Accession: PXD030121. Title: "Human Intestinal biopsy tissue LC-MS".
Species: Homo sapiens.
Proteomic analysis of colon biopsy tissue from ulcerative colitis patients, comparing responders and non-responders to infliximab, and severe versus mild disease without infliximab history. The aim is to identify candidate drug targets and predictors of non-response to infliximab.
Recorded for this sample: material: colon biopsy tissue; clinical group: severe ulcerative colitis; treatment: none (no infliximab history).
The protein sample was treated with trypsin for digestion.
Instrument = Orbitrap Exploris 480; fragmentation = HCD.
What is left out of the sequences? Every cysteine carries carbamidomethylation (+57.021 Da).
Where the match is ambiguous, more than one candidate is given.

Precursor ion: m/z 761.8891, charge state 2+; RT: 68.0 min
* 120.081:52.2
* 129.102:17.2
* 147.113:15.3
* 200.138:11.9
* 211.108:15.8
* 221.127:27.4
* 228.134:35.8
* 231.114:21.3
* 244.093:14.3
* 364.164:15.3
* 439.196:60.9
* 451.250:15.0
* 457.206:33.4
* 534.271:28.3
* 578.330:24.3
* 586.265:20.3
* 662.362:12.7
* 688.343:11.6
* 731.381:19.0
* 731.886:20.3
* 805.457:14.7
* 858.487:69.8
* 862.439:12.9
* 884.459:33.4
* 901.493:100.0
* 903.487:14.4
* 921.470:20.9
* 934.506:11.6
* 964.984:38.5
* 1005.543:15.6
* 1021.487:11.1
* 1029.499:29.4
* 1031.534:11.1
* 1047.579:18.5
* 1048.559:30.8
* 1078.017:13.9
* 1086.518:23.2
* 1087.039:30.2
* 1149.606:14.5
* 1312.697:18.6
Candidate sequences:
  EPFTFPVK[Carbamyl]GICGK (confidence 0.75)
  none of these (confidence 0.25)
Fragment ions: 120.081: Imm-F; 129.102: y(1)-H2O; 147.113: y(1); 364.164: y(3); 451.250: y(8)²⁺; 457.206: b(4)-H2O; 534.271: y(5); 688.343: y(6)-NH3; 884.459: y(8)-NH3; 901.493: y(8); 1029.499: b(9)-NH3; 1031.534: y(9)-NH3; 1048.559: y(9); 1149.606: y(10)